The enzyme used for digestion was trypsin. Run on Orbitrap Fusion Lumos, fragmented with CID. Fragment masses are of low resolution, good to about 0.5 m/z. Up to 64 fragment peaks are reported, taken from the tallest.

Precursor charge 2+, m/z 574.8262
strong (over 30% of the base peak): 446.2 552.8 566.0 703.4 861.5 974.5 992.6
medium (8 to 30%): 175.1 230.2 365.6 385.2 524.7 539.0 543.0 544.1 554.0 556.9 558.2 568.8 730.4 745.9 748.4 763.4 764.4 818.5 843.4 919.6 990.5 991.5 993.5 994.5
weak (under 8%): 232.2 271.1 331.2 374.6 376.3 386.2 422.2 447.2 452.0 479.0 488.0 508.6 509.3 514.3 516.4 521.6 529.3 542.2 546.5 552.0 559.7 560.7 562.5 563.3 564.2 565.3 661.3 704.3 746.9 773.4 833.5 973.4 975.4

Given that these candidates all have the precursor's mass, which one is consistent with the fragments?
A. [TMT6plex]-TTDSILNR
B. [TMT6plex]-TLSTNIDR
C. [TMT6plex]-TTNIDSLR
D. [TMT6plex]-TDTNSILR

Answer: D

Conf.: 99%
What each peak is: 175.1 y_1 | 703.4 y_6 | 818.5 y_7 | 331.2 b_1 | 446.2 b_2 | 661.3 b_4 | 748.4 b_5 | 861.5 b_6 | 974.5 b_7 | 271.1 y_2-NH3 | 529.3 b_3-H2O | 730.4 b_5-H2O | 843.4 b_6-H2O | 833.5 a_6 | 566.0 precursor-H2O++ | 447.2 b_2 isotope | 704.3 y_6 isotope | 975.4 b_7 isotope